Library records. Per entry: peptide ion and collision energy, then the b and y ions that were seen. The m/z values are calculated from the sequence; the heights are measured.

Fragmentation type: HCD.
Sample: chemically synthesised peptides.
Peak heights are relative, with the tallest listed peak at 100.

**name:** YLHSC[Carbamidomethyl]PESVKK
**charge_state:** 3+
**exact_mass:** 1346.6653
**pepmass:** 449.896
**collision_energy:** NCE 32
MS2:
m/z 147.11: 42.99 "y1"
m/z 187.64: 1.00 "y3 2+"
m/z 231.16: 14.00 "y4 2+"
m/z 275.21: 60.01 "y2"
m/z 277.15: 10.00 "b2"
m/z 331.14: 11.00 "b5 2+"
m/z 344.21: 33.01 "y6 2+"
m/z 374.28: 18.99 "y3"
m/z 379.67: 12.00 "b6 2+"
m/z 414.21: 47.00 "b3"
m/z 424.22: 5.00 "y7 2+"
m/z 461.31: 100.00 "y4"
m/z 467.74: 6.00 "y8 2+"
m/z 487.71: 1.00 "b8 2+"
m/z 501.25: 18.01 "b4"
m/z 536.27: 77.00 "y9 2+"
m/z 590.35: 25.00 "y5"
m/z 592.81: 15.00 "y10 2+"
m/z 601.29: 1.00 "b10 2+"
m/z 661.28: 60.01 "b5"
m/z 687.40: 62.01 "y6"
m/z 847.43: 9.00 "y7"
m/z 887.37: 4.00 "b7"
m/z 934.47: 28.00 "y8"
m/z 974.40: 2.00 "b8"
m/z 1073.47: 1.00 "b9"

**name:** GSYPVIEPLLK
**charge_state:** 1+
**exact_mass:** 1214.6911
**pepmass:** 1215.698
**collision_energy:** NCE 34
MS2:
m/z 147.11: 3.00 "y1"
m/z 260.20: 26.00 "y2"
m/z 308.12: 5.00 "b3"
m/z 373.28: 6.00 "y3"
m/z 405.18: 15.00 "b4"
m/z 470.33: 100.00 "y4"
m/z 504.25: 12.00 "b5"
m/z 599.38: 11.00 "y5"
m/z 617.33: 4.00 "b6"
m/z 712.46: 10.00 "y6"
m/z 746.37: 4.00 "b7"
m/z 908.58: 16.00 "y8"
m/z 956.51: 3.00 "b9"
m/z 1069.59: 2.00 "b10"
m/z 1071.64: 3.00 "y9"

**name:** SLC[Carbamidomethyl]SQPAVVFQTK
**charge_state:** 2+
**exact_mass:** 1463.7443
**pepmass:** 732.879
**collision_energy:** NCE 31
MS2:
m/z 147.11: 7.00 "y1"
m/z 201.12: 16.00 "b2"
m/z 248.16: 7.00 "y2"
m/z 361.15: 21.00 "b3"
m/z 376.22: 8.00 "y3"
m/z 445.26: 3.00 "y8 2+"
m/z 448.19: 4.00 "b4"
m/z 523.29: 24.00 "y4"
m/z 576.24: 2.00 "b5"
m/z 622.36: 21.00 "y5"
m/z 632.82: 2.00 "y11 2+"
m/z 721.42: 7.00 "y6"
m/z 792.46: 4.00 "y7"
m/z 843.40: 2.00 "b8"
m/z 889.51: 100.00 "y8"
m/z 1017.57: 4.00 "y9"
m/z 1104.60: 18.01 "y10"
m/z 1264.64: 7.00 "y11"

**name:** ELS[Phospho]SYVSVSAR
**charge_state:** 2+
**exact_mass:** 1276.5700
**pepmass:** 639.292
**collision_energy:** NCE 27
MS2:
m/z 175.12: 5.00 "y1"
m/z 243.13: 7.00 "b2"
m/z 246.16: 4.00 "y2"
m/z 333.19: 27.00 "y3"
m/z 410.13: 2.00 "b3"
m/z 432.26: 15.00 "y4"
m/z 519.29: 100.00 "y5"
m/z 618.36: 85.01 "y6"
m/z 781.42: 29.00 "y7"
m/z 868.45: 12.00 "y8"
m/z 1035.45: 16.00 "y9"

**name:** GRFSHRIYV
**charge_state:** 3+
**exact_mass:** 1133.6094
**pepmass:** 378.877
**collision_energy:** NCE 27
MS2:
m/z 118.09: 22.00 "y1"
m/z 214.13: 4.00 "b2"
m/z 281.15: 12.00 "y2"
m/z 293.15: 3.00 "b5 2+"
m/z 344.20: 3.00 "y5 2+"
m/z 361.20: 3.00 "b3"
m/z 371.20: 100.00 "b6 2+"
m/z 427.74: 48.00 "b7 2+"
m/z 448.23: 5.00 "b4"
m/z 461.25: 1.00 "y7 2+"
m/z 509.27: 60.01 "b8 2+"
m/z 550.33: 16.00 "y4"
m/z 687.39: 7.00 "y5"
m/z 774.43: 2.00 "y6"

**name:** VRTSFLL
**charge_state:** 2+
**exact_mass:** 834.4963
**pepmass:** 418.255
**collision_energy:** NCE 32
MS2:
m/z 132.10: 45.00 "y1"
m/z 245.19: 8.00 "y2"
m/z 256.18: 3.00 "b2"
m/z 444.26: 16.00 "b4"
m/z 591.32: 100.00 "b5"
m/z 704.41: 37.01 "b6"

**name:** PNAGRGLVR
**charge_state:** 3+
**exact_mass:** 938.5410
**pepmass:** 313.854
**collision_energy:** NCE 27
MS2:
m/z 175.12: 21.00 "y1"
m/z 212.10: 3.00 "b2"
m/z 274.19: 3.00 "y2"
m/z 329.21: 5.00 "y6 2+"
m/z 364.73: 28.00 "y7 2+"
m/z 421.75: 100.00 "y8 2+"
m/z 444.29: 7.00 "y4"

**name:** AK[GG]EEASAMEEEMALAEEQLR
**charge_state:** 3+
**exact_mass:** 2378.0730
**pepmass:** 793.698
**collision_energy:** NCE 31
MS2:
m/z 175.12: 13.00 "y1"
m/z 288.20: 7.00 "y2"
m/z 314.18: 5.00 "b2"
m/z 416.26: 11.00 "y3"
m/z 429.74: 2.00 "y7 2+"
m/z 443.22: 6.00 "b3"
m/z 466.71: 2.00 "b8 2+"
m/z 531.23: 6.00 "b9 2+"
m/z 545.30: 24.00 "y4"
m/z 572.27: 5.00 "b4"
m/z 595.75: 10.00 "b10 2+"
m/z 643.30: 10.00 "b5"
m/z 660.27: 17.00 "b11 2+"
m/z 674.35: 54.00 "y5"
m/z 725.79: 5.00 "b12 2+"
m/z 730.34: 6.00 "b6"
m/z 745.38: 100.00 "y6"
m/z 801.37: 18.99 "b7"
m/z 858.47: 60.01 "y7"
m/z 929.51: 45.00 "y8"
m/z 932.41: 15.00 "b8"
m/z 1060.55: 17.00 "y9"
m/z 1189.59: 6.00 "y10"
m/z 1190.50: 8.00 "b10"
m/z 1318.63: 3.00 "y11"
m/z 1319.54: 13.00 "b11"
m/z 1447.67: 1.00 "y12"
m/z 1521.62: 3.00 "b13"

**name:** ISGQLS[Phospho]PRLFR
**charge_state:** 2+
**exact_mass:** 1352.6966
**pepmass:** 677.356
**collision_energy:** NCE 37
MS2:
m/z 175.12: 100.00 "y1"
m/z 201.12: 37.99 "b2"
m/z 258.14: 6.00 "b3"
m/z 322.19: 18.01 "y2"
m/z 344.72: 50.00 "y5 2+"
m/z 386.20: 22.00 "b4"
m/z 435.27: 21.00 "y3"
m/z 688.43: 27.00 "y5"

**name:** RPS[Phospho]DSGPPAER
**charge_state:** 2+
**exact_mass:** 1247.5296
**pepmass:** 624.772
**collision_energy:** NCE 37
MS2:
m/z 175.12: 66.02 "y1"
m/z 254.16: 100.00 "b2"
m/z 304.16: 3.00 "y2"
m/z 472.25: 3.00 "y4"
m/z 536.19: 6.00 "b4"
m/z 569.30: 18.99 "y5"
m/z 626.33: 18.01 "y6"
m/z 680.24: 9.00 "b6"
m/z 713.36: 81.98 "y7"
m/z 828.38: 36.01 "y8"

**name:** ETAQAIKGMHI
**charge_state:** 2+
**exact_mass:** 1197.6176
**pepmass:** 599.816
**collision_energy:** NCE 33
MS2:
m/z 132.10: 42.99 "y1"
m/z 231.10: 28.00 "b2"
m/z 269.16: 85.01 "y2"
m/z 400.20: 14.00 "y3"
m/z 449.25: 20.00 "y8 2+"
m/z 457.22: 54.98 "y4"
m/z 484.77: 33.01 "y9 2+"
m/z 501.23: 28.00 "b5"
m/z 534.27: 30.00 "b10 2+"
m/z 535.29: 22.00 "y10 2+"
m/z 585.32: 100.00 "y5"
m/z 698.40: 60.99 "y6"
m/z 769.44: 83.01 "y7"
m/z 799.43: 15.00 "b8"
m/z 897.50: 21.00 "y8"
m/z 930.47: 17.00 "b9"
m/z 968.53: 45.00 "y9"

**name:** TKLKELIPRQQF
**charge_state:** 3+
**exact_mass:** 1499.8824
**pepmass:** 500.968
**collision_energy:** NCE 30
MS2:
m/z 166.09: 14.00 "y1"
m/z 230.15: 10.00 "b2"
m/z 338.18: 16.00 "y5 2+"
m/z 343.23: 12.00 "b3"
m/z 357.23: 10.00 "b6 2+"
m/z 413.77: 12.00 "b7 2+"
m/z 471.33: 1.00 "b4"
m/z 540.35: 1.00 "b9 2+"
m/z 578.30: 3.00 "y4"
m/z 600.37: 4.00 "b5"
m/z 604.38: 3.00 "b10 2+"
m/z 636.38: 4.00 "y10 2+"
m/z 668.41: 11.00 "b11 2+"
m/z 675.36: 100.00 "y5"
m/z 713.46: 22.00 "b6"
m/z 788.44: 3.00 "y6"
m/z 826.54: 6.00 "b7"
m/z 1030.57: 1.00 "y8"